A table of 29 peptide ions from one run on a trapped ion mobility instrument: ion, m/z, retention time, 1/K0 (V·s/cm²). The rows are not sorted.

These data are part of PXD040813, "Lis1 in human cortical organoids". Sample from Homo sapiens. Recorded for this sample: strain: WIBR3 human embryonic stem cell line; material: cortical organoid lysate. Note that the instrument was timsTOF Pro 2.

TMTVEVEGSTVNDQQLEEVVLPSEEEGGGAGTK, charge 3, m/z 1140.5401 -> 1/K0 1.043, RT 66.3 min
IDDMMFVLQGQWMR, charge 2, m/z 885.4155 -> 1/K0 1.050, RT 83.9 min
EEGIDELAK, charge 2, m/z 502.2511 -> 1/K0 0.831, RT 27.2 min
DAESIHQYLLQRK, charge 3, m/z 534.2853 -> 1/K0 0.770, RT 31.1 min
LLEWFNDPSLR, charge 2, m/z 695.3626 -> 1/K0 0.925, RT 67.9 min
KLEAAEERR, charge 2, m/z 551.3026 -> 1/K0 0.842, RT 2.4 min
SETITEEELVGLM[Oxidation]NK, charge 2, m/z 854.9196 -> 1/K0 1.042, RT 51.5 min
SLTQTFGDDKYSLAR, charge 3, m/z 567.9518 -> 1/K0 0.801, RT 41.2 min
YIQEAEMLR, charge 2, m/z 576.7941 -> 1/K0 0.873, RT 35.6 min
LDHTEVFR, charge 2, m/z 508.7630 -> 1/K0 0.855, RT 17.6 min
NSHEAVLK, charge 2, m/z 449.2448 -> 1/K0 0.786, RT 3.9 min
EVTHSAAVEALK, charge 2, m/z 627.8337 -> 1/K0 0.914, RT 17.4 min
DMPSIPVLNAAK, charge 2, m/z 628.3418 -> 1/K0 0.894, RT 60.6 min
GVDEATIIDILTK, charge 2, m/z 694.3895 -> 1/K0 0.940, RT 78.1 min
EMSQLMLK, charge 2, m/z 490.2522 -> 1/K0 0.810, RT 37.8 min
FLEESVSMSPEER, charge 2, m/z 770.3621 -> 1/K0 0.986, RT 43.8 min
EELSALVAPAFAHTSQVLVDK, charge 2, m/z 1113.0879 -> 1/K0 1.245, RT 69.6 min
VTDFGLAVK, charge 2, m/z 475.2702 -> 1/K0 0.782, RT 40.5 min
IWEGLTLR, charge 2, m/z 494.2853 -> 1/K0 0.806, RT 52.4 min
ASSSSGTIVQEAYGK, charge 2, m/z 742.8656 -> 1/K0 0.965, RT 26.2 min
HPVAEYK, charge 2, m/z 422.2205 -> 1/K0 0.750, RT 4.0 min
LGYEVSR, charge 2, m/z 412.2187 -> 1/K0 0.743, RT 17.2 min
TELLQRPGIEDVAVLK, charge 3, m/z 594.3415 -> 1/K0 0.828, RT 55.3 min
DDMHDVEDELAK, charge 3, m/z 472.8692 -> 1/K0 0.743, RT 39.9 min
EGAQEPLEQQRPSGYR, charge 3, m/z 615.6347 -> 1/K0 0.808, RT 20.1 min
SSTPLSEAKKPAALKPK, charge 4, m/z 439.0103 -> 1/K0 0.747, RT 16.1 min
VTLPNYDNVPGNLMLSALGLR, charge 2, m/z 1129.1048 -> 1/K0 1.194, RT 94.3 min
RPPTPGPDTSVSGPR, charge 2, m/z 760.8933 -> 1/K0 0.940, RT 17.3 min
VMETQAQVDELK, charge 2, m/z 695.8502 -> 1/K0 0.953, RT 30.8 min